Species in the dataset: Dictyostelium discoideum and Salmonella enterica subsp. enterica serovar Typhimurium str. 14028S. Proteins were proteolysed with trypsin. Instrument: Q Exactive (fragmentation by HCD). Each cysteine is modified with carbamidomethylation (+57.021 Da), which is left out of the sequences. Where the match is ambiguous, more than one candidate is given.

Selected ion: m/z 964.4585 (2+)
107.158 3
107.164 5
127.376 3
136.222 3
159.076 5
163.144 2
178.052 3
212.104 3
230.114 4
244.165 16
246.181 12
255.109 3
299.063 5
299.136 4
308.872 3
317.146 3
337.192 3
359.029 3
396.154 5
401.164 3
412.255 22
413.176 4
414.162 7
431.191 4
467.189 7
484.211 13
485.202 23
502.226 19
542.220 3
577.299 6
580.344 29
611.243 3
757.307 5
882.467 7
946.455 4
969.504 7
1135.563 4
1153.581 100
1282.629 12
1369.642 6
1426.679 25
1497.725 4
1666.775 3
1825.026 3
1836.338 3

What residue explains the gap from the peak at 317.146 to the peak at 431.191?
A residue mass of 114.043, that of asparagine (N), matches the observed gap of 114.045.

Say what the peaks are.
244.165: y2; 412.255: y4; 580.344: y6; 882.467: y10; 969.504: y11; 1153.581: y13; 577.299: y13++; 1282.629: y14; 1369.642: y15; 1426.679: y16; 1497.725: y17; 159.076: b2; 230.114: b3; 317.146: b4; 431.191: b5; 502.226: b6; 1135.563: y13-H2O; 212.104: b3-H2O; 299.136: b4-H2O; 413.176: b5-H2O; 414.162: b5-NH3; 484.211: b6-H2O; 485.202: b6-NH3; 542.220: b7-NH3; 757.307: b9-H2O; 401.164: SEPS internal

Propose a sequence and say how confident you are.
SAASNAGSEPSSGGSTPAPAPK [90%]

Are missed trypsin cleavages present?
No missed cleavages.

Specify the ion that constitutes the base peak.
The peak at m/z 1153.581 comes from y13, that is, the last 13 residues (PSSGGSTPAPAPK), charge 1+.